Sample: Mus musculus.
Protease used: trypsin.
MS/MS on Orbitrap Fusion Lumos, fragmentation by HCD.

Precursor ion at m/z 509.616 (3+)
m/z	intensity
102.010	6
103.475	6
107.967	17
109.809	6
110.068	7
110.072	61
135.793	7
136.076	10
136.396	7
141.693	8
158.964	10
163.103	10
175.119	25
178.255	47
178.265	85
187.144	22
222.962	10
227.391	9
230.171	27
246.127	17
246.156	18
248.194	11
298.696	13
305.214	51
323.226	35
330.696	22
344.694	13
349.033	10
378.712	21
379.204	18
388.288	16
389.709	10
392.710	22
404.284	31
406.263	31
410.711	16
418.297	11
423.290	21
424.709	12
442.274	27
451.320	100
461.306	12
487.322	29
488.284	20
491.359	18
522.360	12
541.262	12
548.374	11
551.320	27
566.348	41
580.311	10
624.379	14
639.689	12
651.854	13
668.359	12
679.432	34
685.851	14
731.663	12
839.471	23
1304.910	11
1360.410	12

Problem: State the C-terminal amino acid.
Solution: K = lysine.

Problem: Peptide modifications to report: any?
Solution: Yes, namely a TMTpro tag on the N-terminus, oxidation on M2, carbamidomethylation on C4 and a TMTpro tag on K7.

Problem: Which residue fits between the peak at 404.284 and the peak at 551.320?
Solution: With a residue mass of 147.035, methionine (M) with oxidation matches the gap of 147.036.

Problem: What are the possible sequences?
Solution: (tmtpro)-VM(ox)HC(cam)LDK(tmtpro)
Probability: 99%

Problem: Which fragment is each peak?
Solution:
y_1 451.320
y_2 566.348
y_3 679.432
y_4 839.471
b_1 404.284
b_2 551.320
b_3^2+ 344.694
b_4^2+ 424.709
b_2-64 487.322
b_3-64 624.379
prec-64^3+ 488.284
imm(H) 110.072
whole tag 305.214

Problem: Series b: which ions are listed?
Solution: b1, b2, b3 and b4.

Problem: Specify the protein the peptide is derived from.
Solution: Cullin-3 (Cul3, Q9JLV5), residues 248 to 254 (shared; other genes: 1).

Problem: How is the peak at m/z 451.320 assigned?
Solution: Ion y_1 is the peak at m/z 451.320: the last residue (K), charge 1+.

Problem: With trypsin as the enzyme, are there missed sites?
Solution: The peptide contains none.